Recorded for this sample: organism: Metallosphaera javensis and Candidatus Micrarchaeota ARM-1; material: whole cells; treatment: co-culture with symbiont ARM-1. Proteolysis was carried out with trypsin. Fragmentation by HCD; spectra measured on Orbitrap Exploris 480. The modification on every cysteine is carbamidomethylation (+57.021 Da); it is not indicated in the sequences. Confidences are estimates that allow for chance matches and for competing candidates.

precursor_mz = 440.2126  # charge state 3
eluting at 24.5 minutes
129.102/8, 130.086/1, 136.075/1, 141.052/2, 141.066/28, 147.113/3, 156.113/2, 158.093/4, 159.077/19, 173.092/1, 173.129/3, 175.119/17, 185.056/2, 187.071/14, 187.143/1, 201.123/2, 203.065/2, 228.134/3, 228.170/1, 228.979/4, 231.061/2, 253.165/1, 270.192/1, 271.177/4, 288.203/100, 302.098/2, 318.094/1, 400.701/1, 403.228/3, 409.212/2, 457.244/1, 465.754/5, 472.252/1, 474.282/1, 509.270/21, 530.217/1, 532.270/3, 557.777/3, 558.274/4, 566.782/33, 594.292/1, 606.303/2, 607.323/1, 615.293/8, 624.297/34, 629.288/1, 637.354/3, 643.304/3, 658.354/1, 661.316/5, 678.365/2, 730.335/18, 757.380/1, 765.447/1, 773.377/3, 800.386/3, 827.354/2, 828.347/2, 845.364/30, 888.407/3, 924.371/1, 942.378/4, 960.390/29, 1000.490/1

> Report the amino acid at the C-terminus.
Arginine, i.e. R.

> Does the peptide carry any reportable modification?
Negative.

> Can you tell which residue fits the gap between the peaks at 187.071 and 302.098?
The interval measures 115.027 and matches aspartate (D), residue mass 115.027.

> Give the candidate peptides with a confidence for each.
ADDSLREEDLR - 99%

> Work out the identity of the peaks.
175.119,y1
288.203,y2
403.228,y3
532.270,y4
661.316,y5
409.212,y6 2+
465.754,y7 2+
509.270,y8 2+
566.782,y9 2+
624.297,y10 2+
187.071,b2
302.098,b3
158.093,y1-NH3
270.192,y2-H2O
271.177,y2-NH3
643.304,y5-H2O
800.386,y6-NH3
400.701,y6-NH3 2+
457.244,y7-NH3 2+
557.777,y9-H2O 2+
558.274,y9-NH3 2+
615.293,y10-H2O 2+
159.077,a2
173.129,internal SL-CO
185.056,internal DS-H2O
201.123,internal SL
203.065,internal DS
231.061,internal DD
318.094,internal DDS
472.252,internal DSLR
530.217,internal REED